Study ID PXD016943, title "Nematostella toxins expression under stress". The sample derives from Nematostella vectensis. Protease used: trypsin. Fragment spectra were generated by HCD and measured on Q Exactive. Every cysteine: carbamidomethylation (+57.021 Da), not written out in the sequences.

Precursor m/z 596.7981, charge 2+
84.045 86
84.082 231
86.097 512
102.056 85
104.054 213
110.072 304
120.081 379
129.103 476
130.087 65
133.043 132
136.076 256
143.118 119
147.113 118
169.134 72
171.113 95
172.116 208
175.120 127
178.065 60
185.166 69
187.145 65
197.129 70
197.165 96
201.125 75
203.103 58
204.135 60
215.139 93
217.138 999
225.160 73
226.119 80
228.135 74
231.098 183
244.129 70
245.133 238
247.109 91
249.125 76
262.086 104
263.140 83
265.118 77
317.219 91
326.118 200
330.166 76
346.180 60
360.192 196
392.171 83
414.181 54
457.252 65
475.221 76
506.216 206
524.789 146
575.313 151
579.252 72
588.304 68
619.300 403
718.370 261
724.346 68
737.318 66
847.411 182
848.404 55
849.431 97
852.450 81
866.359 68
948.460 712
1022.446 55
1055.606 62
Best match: MITEVINGCR (prob. 99%)
Precursor mass error: +6.4 ppm
Matched intensity: 50%
Bonds covered: 7 of 9
Protein match: Uncharacterized protein (NEMVEDRAFT_v1g244297, A7SCG8)
Taxon: Nematostella vectensis
Observed mass: 1191.582 Da
Labelled peaks: 84.05 = imm(E-H2O); 86.10 = imm(L/I); 102.06 = imm(E); 104.05 = imm(M); 133.04 = imm(C(cam)); 175.12 = y1; 187.15 = IT-CO internal; 197.13 = IT-H2O internal; 203.10 = TE-CO internal; 215.14 = IT internal; 217.14 = a2; 228.14 = IN internal; 231.10 = TE internal; 245.13 = b2; 330.17 = TEV internal; 346.18 = b3; 392.17 = y3; 475.22 = b4; 506.22 = y4; 619.30 = y5; 718.37 = y6; 847.41 = y7; 948.46 = y8